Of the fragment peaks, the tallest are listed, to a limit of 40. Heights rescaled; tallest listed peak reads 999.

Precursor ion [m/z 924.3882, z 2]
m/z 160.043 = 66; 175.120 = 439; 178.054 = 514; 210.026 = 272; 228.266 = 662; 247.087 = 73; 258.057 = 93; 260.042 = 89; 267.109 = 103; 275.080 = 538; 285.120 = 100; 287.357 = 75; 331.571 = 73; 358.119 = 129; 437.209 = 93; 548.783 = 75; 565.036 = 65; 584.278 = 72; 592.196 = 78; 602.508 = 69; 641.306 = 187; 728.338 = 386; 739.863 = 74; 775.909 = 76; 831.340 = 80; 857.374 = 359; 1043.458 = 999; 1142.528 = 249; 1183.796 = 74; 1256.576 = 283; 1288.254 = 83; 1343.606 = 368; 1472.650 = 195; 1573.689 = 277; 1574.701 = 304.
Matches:
  NC(+57.02)TESNVWESGFFDR, probability 99%
Formula: C79H110N22O28S | Calculated mass: 1846.7581 Da | Share of listed intensity explained: 67% | Precursor neutral mass: 1846.762 Da | Order not shown by the fragments: N1-C2, F13-D14
Peak assignments: 175.120 (y1), 247.087 (a2), 258.057 (b2-NH3), 275.080 (b2), 358.119 (b3-H2O), 437.209 (y3), 584.278 (y4), 592.196 (b5), 641.306 (y5), 728.338 (y6), 857.374 (y7), 1043.458 (y8), 1142.528 (y9), 1256.576 (y10), 1343.606 (y11), 1472.650 (y12), 1573.689 (y13), 1574.701 (y13 M+1)

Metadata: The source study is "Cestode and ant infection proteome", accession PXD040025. The sample was taken from Temnothorax nylanderi. Protein digestion was performed with trypsin. Instrument: Q Exactive HF (fragmentation by HCD).